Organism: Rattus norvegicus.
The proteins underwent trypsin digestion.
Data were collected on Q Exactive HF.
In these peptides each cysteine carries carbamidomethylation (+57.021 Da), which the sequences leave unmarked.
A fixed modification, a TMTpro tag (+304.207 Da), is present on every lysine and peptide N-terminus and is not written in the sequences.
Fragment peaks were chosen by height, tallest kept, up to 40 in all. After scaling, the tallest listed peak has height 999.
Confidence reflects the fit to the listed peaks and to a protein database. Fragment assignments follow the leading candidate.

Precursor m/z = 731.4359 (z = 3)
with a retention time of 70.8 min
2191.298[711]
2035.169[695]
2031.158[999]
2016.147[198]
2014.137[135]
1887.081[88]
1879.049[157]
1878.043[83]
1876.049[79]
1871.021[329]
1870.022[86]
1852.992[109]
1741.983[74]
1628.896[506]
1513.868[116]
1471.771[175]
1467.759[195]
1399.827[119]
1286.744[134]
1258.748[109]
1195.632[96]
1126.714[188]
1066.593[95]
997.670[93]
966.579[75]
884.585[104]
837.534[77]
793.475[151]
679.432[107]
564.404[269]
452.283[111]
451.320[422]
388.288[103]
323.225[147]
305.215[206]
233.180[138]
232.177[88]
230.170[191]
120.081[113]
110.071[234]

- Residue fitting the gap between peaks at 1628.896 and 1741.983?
  Delta = 113.087; match: leucine or isoleucine (L/I) (residue mass 113.084).

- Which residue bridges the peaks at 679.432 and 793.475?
  It works out to 114.043, which fits asparagine (N) (residue mass 114.043).

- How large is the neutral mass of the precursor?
  In daltons, 2191.286, from (m/z − 1.00728) × 3.

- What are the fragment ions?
  y1 +K at 451.320, y2 +I at 564.404, y3 +D at 679.432, y4 +N at 793.475, y6 +CL at 1066.593, y7 +E at 1195.632, b1 +F at 452.283, b2 +K at 884.585, b3 +I at 997.670, b4 +E at 1126.714, b5 +C at 1286.744, b6 +L at 1399.827, b7 +N at 1513.868, b8 +D at 1628.896, b9 +I at 1741.983, a5 at 1258.748, immonium F at 120.081, tag ion at 305.215

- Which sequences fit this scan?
  FKIECLNDIK
Estimated confidence: very strong, 99%

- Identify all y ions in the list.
  y1, y2, y3, y4, y6 and y7.